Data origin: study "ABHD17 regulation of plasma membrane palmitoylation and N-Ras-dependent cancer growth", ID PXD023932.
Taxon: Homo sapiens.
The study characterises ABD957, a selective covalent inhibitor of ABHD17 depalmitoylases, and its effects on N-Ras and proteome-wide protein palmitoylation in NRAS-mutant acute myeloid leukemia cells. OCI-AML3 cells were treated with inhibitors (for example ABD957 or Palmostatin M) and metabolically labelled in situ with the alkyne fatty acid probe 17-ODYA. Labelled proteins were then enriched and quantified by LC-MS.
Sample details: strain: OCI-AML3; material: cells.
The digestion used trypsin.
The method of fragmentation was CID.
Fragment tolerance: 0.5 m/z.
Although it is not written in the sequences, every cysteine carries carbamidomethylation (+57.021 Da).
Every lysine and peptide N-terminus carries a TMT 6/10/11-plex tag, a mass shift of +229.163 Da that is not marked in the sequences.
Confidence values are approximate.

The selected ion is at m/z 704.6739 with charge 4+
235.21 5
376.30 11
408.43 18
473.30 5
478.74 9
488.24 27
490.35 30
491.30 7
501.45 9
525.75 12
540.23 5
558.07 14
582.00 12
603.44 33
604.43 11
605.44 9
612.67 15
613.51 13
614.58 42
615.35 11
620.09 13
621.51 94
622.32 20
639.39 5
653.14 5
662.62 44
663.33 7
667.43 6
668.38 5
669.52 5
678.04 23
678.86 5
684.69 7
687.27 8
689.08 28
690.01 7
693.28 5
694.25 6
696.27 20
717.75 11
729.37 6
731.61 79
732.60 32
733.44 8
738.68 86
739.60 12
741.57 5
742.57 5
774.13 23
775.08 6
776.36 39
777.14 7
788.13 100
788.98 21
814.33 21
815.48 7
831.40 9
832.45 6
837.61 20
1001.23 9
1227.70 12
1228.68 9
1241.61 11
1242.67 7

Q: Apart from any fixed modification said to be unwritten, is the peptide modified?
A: No, nothing to report.

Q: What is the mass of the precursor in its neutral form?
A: By the relation M = (m/z − 1.00728) × 4, M is 2814.666 Da.

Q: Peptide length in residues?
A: A total of 19 residues.

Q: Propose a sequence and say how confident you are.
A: KLDGEIIPHIPANQEVLNK, firm, 99%

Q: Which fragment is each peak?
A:
788.13,b10^2
621.51,y9^2
738.68,b16^3
731.61,b9^2
662.62,b14^3
614.58,b7^2
776.36,b17^3
603.44,y3
490.35,y2
488.24,b9^3
678.04,y10^2
814.33,b18^3 or y5-NH3
408.43,b3^2
558.07,b6^2 or b11^3
620.09,b13^3
525.75,b10^3
582.00,b12^3
1227.70,b7
1241.61,y9
604.43,y3 13C
376.30,y1
831.40,y5
1001.23,y16^2
1228.68,b7 13C
501.45,b5^2
1242.67,y9 13C
491.30,y2 13C
832.45,y5 13C
473.30,y2-NH3

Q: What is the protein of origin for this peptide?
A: Adenylosuccinate synthetase isozyme 2 (ADSS2, P30520), residues 379 to 397.

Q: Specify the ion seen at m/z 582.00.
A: The annotation at m/z 582.00 is b12^3, which stands for the first 12 residues (KLDGEIIPHIPA), charge 3+.

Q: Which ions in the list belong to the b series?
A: b3, b5, b7, b9, b10, b12, b13, b14, b16 and b17.